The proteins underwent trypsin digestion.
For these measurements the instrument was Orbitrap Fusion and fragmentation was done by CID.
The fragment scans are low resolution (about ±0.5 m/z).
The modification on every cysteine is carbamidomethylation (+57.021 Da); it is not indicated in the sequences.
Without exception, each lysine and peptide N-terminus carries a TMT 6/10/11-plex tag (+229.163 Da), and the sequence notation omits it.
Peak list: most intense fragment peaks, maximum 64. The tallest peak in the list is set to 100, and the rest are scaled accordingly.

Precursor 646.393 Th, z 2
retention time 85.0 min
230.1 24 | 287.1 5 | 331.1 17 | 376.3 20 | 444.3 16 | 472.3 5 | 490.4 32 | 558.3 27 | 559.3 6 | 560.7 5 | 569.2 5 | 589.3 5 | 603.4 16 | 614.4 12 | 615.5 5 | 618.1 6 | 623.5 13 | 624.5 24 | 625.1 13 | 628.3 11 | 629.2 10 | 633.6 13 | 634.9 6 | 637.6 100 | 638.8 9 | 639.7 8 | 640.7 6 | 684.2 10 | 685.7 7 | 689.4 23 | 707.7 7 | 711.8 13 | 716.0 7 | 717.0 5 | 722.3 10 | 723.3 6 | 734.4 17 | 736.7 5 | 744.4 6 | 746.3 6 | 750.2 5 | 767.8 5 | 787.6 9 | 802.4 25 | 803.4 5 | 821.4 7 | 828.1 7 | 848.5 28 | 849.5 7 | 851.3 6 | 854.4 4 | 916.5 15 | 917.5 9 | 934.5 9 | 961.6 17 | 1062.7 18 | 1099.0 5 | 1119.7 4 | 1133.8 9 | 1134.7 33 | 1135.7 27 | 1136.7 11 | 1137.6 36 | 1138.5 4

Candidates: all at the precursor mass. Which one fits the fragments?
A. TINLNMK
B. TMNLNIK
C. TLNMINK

Chosen: C (TLNMINK). In terms of matched b and y ions, the counts are 8 for A, 7 for B and 12 for C.

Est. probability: 0.99
Peak labels:
  331.1 b1
  376.3 y1
  444.3 b2
  472.3 y2-H2O
  490.4 y2
  558.3 b3
  559.3 b3 iso1
  603.4 y3
  637.6 precursor-H2O²⁺
  689.4 b4
  734.4 y4
  802.4 b5
  803.4 b5 iso1
  848.5 y5
  849.5 y5 iso1
  916.5 b6
  917.5 b6 iso1
  961.6 y6